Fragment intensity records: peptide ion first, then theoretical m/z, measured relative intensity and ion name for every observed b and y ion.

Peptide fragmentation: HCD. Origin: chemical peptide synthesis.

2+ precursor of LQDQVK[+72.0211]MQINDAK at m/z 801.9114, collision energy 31
147.113:61 (y1)
218.150:84 (y2)
242.150:100 (b2)
333.177:16 (y3)
357.177:41 (b3)
410.205:1 (y7^2+)
447.220:64 (y4)
458.234:2 (b7^2+)
485.235:24 (b4)
510.263:4 (y8^2+)
559.797:10 (y9^2+)
560.304:55 (y5)
584.304:26 (b5)
623.827:2 (y10^2+)
681.340:1 (y11^2+)
688.362:63 (y6)
819.403:70 (y7)
915.460:2 (b7)
1019.519:88 (y8)
1043.519:2 (b8)
1118.587:32 (y9)
1156.603:1 (b9)
1246.646:11 (y10)
1361.673:39 (y11)

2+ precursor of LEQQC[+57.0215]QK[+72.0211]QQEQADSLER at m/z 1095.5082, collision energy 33
175.119:48 (y1)
243.134:18 (b2)
304.162:24 (y2)
371.193:28 (b3)
417.246:13 (y3)
499.251:18 (b4)
504.278:84 (y4)
619.305:31 (y5)
690.342:41 (y6)
818.400:48 (y7)
947.443:71 (y8)
1075.501:83 (y9)
1115.515:16 (b8)
1203.560:100 (y10)
1243.574:41 (b9)
1403.676:68 (y11)
1531.735:35 (y12)
1571.712:11 (b12)

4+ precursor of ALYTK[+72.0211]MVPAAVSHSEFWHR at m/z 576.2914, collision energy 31
175.119:22 (y1)
185.128:16 (b2)
249.632:1 (y3^2+)
312.178:5 (y2)
323.166:1 (y4^2+)
325.181:8 (b5^2+)
348.192:12 (b3)
390.702:1 (b6^2+)
419.204:2 (y10^3+)
449.239:7 (b4)
475.234:37 (y12^3+)
488.762:1 (b8^2+)
498.257:6 (y3)
499.733:7 (y7^2+)
543.249:10 (y8^2+)
592.783:9 (y9^2+)
602.303:2 (b16^3+)
609.334:1 (b11^2+)
618.642:2 (y15^3+)
628.302:24 (y10^2+)
645.326:9 (y4)
649.356:21 (b5)
652.325:3 (y16^3+)
663.821:17 (y11^2+)
664.329:12 (b17^3+)
712.347:100 (y12^2+)
721.379:2 (b13^2+)
761.881:8 (y13^2+)
764.895:1 (b14^2+)
774.368:3 (y5)
780.396:14 (b6)
827.401:5 (y14^2+)
829.416:1 (b15^2+)
861.400:17 (y6)
879.464:1 (b7)
927.459:4 (y15^2+)
998.459:6 (y7)
1085.491:28 (y8)
1184.560:5 (y9)
1255.597:3 (y10)
1326.634:1 (y11)
1423.687:1 (y12)

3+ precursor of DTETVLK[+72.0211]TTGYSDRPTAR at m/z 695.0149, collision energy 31
175.119:12 (y1)
217.082:22 (b2)
222.632:1 (y4^2+)
246.156:1 (y2)
300.682:4 (y5^2+)
346.124:8 (b3)
347.204:1 (y3)
401.712:3 (y7^2+)
444.257:8 (y4)
447.172:13 (b4)
511.754:7 (y9^2+)
546.241:4 (b5)
562.278:11 (y10^2+)
600.358:11 (y5)
612.802:51 (y11^2+)
641.314:3 (b11^2+)
659.325:2 (b6)
712.860:57 (y12^2+)
769.402:100 (y13^2+)
802.417:1 (y7)
818.936:34 (y14^2+)
820.394:1 (b14^2+)
859.441:1 (b7)
869.460:37 (y15^2+)
933.981:18 (y16^2+)
960.488:1 (b8)
965.480:1 (y8)
1022.501:1 (y9)
1118.558:1 (b10)
1224.597:1 (y11)

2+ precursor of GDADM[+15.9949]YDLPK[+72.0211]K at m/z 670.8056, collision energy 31
147.113:31 (y1)
173.056:17 (b2)
244.093:10 (b3)
347.229:9 (y2)
359.120:10 (b4)
444.282:100 (y3)
491.749:4 (y7^2+)
506.155:5 (b5)
549.263:31 (y8^2+)
557.366:22 (y4)
669.218:1 (b6)
672.393:19 (y5)
784.245:1 (b7)
835.456:24 (y6)
897.329:1 (b8)
982.491:12 (y7)
994.382:1 (b9)
1097.518:9 (y8)
1168.555:1 (y9)
1194.498:1 (b10)

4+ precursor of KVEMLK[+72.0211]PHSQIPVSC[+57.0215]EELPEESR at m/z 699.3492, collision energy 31
175.119:79 (y1)
196.100:1 (y3^2+)
262.151:24 (y2)
309.148:31 (y5^2+)
365.690:6 (y6^2+)
391.194:6 (y3)
455.252:5 (b11^3+)
487.603:3 (b12^3+)
488.254:4 (b4)
518.286:4 (b8^2+)
574.748:1 (y9^2+)
617.289:100 (y5)
625.832:2 (b10^2+)
665.314:3 (y17^3+)
667.798:3 (y11^2+)
682.374:28 (b11^2+)
730.373:14 (y6)
780.434:5 (b13^2+)
823.950:6 (b14^2+)
836.896:6 (y14^2+)
859.416:16 (y7)
988.458:8 (y8)
1122.598:1 (b9)
1154.068:2 (y19^2+)
1250.656:1 (b10)
1363.740:12 (b11)

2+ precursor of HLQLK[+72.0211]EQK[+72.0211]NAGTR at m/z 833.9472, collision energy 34
175.119:62 (y1)
251.150:88 (b2)
333.188:11 (y3)
379.209:10 (b3)
404.225:5 (y4)
492.293:11 (b4)
518.268:4 (y5)
692.409:10 (b5)
718.384:9 (y6)
821.452:7 (b6)
846.443:20 (y7)
949.510:6 (b7)
975.485:37 (y8)
1175.601:47 (y9)
1288.686:58 (y10)
1334.706:6 (b10)
1416.744:100 (y11)
1529.828:23 (y12)

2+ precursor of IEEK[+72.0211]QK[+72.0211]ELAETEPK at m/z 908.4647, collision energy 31
147.113:30 (y1)
243.134:62 (b2)
244.166:100 (y2)
372.177:14 (b3)
373.208:29 (y3)
474.256:30 (y4)
572.293:23 (b4)
603.298:37 (y5)
622.822:4 (y10^2+)
671.840:2 (b10^2+)
674.336:40 (y6)
700.351:13 (b5)
722.880:22 (y11^2+)
786.886:1 (b12^2+)
787.420:42 (y7)
851.923:2 (y13^2+)
900.467:26 (b6)
916.462:60 (y8)
1029.510:8 (b7)
1116.578:56 (y9)
1142.594:1 (b8)
1244.637:34 (y10)
1444.753:18 (y11)
1573.796:7 (y12)
1669.817:1 (b13)

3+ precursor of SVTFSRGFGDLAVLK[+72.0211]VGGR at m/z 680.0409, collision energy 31
145.085:1 (y3^2+)
175.119:10 (y1)
232.140:7 (y2)
289.162:29 (y3)
339.682:1 (b6^2+)
351.219:1 (y6^2+)
368.193:2 (b7^2+)
388.230:31 (y4)
436.272:1 (y8^2+)
470.238:2 (b9^2+)
492.814:1 (y9^2+)
550.327:1 (y10^2+)
588.346:36 (y5)
652.372:1 (y12^2+)
680.883:27 (y13^2+)
701.430:100 (y6)
735.378:1 (b7)
800.499:79 (y7)
871.536:92 (y8)
875.480:1 (b16^2+)
939.468:1 (b9)
984.620:30 (y9)
1099.647:8 (y10)
1156.668:20 (y11)

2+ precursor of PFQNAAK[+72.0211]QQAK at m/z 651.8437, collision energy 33
147.113:19 (y1)
218.150:20 (y2)
245.128:73 (b2)
346.208:24 (y3)
373.187:48 (b3)
415.214:3 (b7^2+)
474.267:38 (y4)
487.230:17 (b4)
558.267:17 (b5)
629.304:13 (b6)
674.383:51 (y5)
745.420:67 (y6)
816.457:61 (y7)
829.420:10 (b7)
930.500:100 (y8)
957.479:5 (b8)
1058.559:60 (y9)
1085.537:5 (b9)
1205.627:41 (y10)

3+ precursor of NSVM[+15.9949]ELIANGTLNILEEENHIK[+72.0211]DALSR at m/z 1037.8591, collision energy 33
175.119:100 (y1)
202.082:27 (b2)
262.151:24 (y2)
301.151:47 (b3)
446.272:82 (y4)
561.299:34 (y5)
577.229:33 (b5)
761.415:54 (y6)
803.397:23 (b7)
874.499:27 (y7)
1011.558:27 (y8)
1062.550:27 (y18^2+)
1119.572:30 (y19^2+)
1125.601:39 (y9)
1155.090:47 (y20^2+)
1254.644:33 (y10)
1383.686:59 (y11)
1512.729:44 (y12)
1625.813:84 (y13)